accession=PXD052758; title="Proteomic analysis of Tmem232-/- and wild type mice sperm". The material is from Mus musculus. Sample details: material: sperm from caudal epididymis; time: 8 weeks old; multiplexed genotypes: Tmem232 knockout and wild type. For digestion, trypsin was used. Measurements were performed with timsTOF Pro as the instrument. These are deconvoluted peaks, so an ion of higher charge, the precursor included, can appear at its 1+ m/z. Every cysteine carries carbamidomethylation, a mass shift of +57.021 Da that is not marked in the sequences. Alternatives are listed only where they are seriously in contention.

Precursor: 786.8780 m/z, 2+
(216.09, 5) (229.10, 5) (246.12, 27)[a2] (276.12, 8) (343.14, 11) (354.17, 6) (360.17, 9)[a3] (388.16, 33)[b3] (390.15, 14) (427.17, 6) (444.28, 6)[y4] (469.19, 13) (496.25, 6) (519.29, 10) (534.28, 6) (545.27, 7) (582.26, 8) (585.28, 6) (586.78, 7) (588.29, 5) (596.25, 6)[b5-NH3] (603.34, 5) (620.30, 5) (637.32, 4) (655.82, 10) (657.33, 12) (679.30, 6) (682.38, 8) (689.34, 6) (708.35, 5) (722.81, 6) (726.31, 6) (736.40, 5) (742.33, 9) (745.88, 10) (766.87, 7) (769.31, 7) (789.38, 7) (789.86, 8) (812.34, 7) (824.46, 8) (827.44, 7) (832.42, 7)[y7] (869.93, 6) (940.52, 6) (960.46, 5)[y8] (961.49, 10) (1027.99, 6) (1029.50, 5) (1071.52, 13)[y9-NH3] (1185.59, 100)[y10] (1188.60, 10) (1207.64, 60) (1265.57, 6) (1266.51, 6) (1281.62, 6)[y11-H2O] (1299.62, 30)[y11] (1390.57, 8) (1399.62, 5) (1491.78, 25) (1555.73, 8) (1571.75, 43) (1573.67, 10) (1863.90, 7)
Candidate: CLNPQQDICSLPK [90%]
Elemental formula: C65H109N19O22S2
Calculated monoisotopic mass: 1571.7436 Da
Error: -1.4 ppm
Explained intensity: 33%
Bond coverage: 5 of 12
Taxon: Mus musculus
Neutral mass: 1571.741 Da
Order taken from the database: C1-L2, P4-Q5, D7-C9, S10-K13